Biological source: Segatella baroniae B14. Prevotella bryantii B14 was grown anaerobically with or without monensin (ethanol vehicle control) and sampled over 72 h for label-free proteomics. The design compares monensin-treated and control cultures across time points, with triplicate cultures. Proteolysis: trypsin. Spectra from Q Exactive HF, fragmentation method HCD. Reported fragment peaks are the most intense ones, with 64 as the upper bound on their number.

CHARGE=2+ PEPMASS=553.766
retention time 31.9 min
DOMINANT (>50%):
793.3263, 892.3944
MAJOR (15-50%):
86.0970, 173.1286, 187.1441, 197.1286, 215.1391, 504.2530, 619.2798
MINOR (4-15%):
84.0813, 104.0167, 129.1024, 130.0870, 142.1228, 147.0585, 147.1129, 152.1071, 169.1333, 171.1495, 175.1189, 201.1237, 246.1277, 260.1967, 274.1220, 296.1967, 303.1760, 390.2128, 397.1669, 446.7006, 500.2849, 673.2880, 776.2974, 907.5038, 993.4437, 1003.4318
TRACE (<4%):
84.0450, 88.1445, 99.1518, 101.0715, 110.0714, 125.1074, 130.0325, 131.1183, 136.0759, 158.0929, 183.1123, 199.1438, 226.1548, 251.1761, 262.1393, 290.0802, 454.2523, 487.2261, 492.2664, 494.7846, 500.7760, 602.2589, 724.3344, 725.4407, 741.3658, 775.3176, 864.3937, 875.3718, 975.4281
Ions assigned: 175.1189 y1 +R; 303.1760 y3 +GA; 390.2128 y4 +S; 504.2530 y5 +N; 619.2798 y6 +D; 793.3263 y7 +C(pam); 397.1669 y7^2; 892.3944 y8 +V; 446.7006 y8^2; 993.4437 y9 +T; 215.1391 b2 +LT; 158.0929 y1-NH3; 487.2261 y5-NH3; 602.2589 y6-NH3; 775.3176 y7-H2O; 776.2974 y7-NH3; 875.3718 y8-NH3; 975.4281 y9-H2O; 197.1286 b2-H2O; 296.1967 b3-H2O; 187.1441 a2; 173.1286 TV-CO internal; 183.1123 TV-H2O internal; 201.1237 TV internal; 246.1277 VC(pam)-CO internal; 274.1220 VC(pam) internal; 290.0802 C(pam)D internal; 86.0970 imm. L/I
Proposed sequence: LTVC(pam)DNSGAR
How sure: 0.90
Chemical formula: C43H75N15O17S
Matched intensity: 76%
Bond coverage: 8 of 9
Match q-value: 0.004
Protein match: Large ribosomal subunit protein uL14 (rplN, D8E051)
Organism: Segatella baroniae
Observed mass: 1105.517 Da
Residues whose order the peaks leave open: G8-A9